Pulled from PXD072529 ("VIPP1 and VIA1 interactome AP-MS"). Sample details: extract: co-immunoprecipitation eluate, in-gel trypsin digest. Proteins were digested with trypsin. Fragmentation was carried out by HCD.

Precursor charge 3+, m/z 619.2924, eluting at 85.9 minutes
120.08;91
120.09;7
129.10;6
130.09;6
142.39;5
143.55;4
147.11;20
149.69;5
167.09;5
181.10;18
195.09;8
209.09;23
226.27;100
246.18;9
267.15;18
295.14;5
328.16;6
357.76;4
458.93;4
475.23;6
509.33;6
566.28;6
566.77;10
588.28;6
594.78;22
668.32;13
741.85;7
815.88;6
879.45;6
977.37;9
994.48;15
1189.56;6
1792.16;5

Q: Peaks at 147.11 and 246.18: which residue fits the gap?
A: Delta = 99.07; match: valine (V) (residue mass 99.07).

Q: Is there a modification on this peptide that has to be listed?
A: No, nothing to report.

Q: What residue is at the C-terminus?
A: K = lysine.

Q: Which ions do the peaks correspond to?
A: 147.11 (y1 +K); 246.18 (y2 +V); 879.45 (y7); 994.48 (y8 +D); 566.28 (y9++ +H); 594.78 (y10++ +G); 741.85 (y12++ +FF); 129.10 (y1-H2O); 130.09 (y1-NH3); 209.09 (b2-H2O); 167.09 (int. GH-CO); 195.09 (int. GH); 120.08 (Imm-F)

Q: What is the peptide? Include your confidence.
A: EPFFFGHDNYDQLVK
Chance of being right: 99%

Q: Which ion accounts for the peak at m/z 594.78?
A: m/z 594.78 is due to y10++, that is, the last 10 residues (GHDNYDQLVK), charge 2+.

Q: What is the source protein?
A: non-specific serine/threonine protein kinase (CHLRE_16g665600v5, A8JF80, Chlamydomonas reinhardtii), residues 233 to 247.

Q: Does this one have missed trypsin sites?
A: Missed sites: 0.

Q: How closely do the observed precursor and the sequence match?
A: The computed m/z is 619.2932; the error is therefore -1.3 ppm.